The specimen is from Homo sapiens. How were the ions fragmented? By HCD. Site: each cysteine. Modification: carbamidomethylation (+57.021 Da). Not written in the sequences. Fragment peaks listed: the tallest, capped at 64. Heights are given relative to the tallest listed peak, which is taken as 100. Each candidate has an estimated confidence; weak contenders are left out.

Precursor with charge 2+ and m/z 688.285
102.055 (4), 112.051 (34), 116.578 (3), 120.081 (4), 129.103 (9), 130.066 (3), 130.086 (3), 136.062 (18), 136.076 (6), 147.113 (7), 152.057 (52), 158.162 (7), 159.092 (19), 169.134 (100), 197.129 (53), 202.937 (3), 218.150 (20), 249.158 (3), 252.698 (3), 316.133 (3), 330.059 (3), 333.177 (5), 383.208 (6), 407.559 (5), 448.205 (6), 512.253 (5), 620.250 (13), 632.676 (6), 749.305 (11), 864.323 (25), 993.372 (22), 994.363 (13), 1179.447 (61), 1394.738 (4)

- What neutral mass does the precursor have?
  1374.555 Da. Working: subtract the proton mass 1.00728 from the m/z, then multiply by 2.

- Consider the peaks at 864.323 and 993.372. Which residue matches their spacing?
  The separation is 129.049, consistent with glutamate (E) at residue mass 129.043.

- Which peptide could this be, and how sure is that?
  PVWEDEGDDDAK [0.99]

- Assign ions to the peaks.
  y(1) = 147.113, y(2) = 218.150, y(3) = 333.177, y(4) = 448.205, y(6) = 620.250, y(7) = 749.305, y(8) = 864.323, y(9) = 993.372, y(10) = 1179.447, b(2) = 197.129, b(3) = 383.208, b(4) = 512.253, y(1)-H2O = 129.103, y(1)-NH3 = 130.086, a(2) = 169.134, internal WE = 316.133, immonium E = 102.055, immonium W = 159.092

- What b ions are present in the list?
  b2, b3 and b4.

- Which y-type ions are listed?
  y1, y2, y3, y4, y6, y7, y8, y9 and y10.

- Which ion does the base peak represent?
  m/z 169.134: a(2), the first 2 residues (PV), charge 1+, minus CO.

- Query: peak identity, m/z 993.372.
  Ion y(9) is the peak at m/z 993.372: the last 9 residues (EDEGDDDAK), charge 1+.